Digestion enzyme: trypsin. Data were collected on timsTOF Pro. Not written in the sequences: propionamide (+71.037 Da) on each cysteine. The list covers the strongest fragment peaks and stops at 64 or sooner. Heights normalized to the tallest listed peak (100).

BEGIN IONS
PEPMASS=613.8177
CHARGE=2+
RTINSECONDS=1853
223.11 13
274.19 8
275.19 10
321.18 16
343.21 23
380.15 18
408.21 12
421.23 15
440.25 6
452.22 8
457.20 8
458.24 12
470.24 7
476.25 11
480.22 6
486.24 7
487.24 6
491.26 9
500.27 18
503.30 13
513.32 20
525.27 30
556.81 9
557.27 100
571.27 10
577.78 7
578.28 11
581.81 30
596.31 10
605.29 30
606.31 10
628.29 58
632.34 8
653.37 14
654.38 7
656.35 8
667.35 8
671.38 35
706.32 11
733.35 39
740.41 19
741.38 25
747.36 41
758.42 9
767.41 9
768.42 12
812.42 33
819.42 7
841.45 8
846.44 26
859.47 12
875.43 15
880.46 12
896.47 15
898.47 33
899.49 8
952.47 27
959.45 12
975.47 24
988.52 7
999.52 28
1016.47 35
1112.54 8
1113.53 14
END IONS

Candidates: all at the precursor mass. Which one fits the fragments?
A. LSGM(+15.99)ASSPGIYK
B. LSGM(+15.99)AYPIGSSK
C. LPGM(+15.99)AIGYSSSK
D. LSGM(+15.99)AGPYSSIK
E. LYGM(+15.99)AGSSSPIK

LPGM(+15.99)AIGYSSSK, choice C.

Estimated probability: 90%
Peaks accounted for:
y3	321.18
y4	408.21
y5	571.27
y6	628.29
y7	741.38
y8	812.42
y9	959.45
y9++	480.22
y10	1016.47
y11	1113.53
y11++	557.27
b5	486.24
b7	656.35
b8	819.42
y10-CH4SO	952.47
y11-CH4SO++	525.27
b10-H2O	975.47
a5	458.24
precursor-CH4SO++	581.81
precursor-NH3++	605.29